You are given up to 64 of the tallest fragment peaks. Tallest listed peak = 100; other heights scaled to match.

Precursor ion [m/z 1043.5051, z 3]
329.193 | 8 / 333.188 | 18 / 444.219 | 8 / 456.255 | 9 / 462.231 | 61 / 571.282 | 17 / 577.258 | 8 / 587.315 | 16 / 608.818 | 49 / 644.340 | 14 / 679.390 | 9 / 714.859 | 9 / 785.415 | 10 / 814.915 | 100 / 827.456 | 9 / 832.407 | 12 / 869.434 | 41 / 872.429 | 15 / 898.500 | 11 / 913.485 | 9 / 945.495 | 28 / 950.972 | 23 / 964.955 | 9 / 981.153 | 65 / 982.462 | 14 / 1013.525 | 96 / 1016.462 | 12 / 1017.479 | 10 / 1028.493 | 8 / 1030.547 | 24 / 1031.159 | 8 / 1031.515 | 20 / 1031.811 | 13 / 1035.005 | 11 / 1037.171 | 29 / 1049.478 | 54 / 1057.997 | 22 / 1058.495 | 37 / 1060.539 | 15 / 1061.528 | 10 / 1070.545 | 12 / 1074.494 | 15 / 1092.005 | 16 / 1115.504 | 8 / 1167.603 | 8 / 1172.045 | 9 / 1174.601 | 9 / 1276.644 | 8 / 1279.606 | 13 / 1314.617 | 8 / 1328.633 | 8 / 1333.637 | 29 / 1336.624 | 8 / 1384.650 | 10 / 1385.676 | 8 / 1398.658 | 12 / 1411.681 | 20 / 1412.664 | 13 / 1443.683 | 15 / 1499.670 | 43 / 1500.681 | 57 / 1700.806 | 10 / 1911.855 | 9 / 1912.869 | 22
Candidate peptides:
* GELRDTILDWE[Carbamidomethyl]DSLPDRDLALADEASR | unlikely, 35%
Annotated peaks: 333.188 (y3), 444.219 (y4-H2O), 456.255 (b4), 462.231 (y4), 571.282 (b5), 577.258 (y5), 608.818 (y11^2), 714.859 (y13^2), 785.415 (b7), 814.915 (y15^2), 832.407 (y8), 872.429 (y16^2), 898.500 (b8), 945.495 (y9), 1013.525 (b9), 1035.005 (b17^2), 1049.478 (y18-H2O^2), 1058.495 (y18^2), 1060.539 (y10), 1276.644 (b22^2), 1279.606 (y22^2), 1314.617 (y12-NH3), 1328.633 (y23-NH3^2), 1385.676 (b11), 1398.658 (b24^2), 1411.681 (y13-NH3), 1500.681 (b12), 1700.806 (b14), 1912.869 (b16)

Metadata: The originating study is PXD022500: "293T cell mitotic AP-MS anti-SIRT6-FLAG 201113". Organism of origin: Homo sapiens. Conditions of this sample: strain: HEK293T; material: cells; treatment: paclitaxel (mitotic arrest); time: mitosis; medium: DMEM with 10% fetal bovine serum; extract: anti-FLAG immunoprecipitation, in-gel digest. Cleaved with trypsin. The spectra come from Q Exactive HF, and fragmentation was by HCD.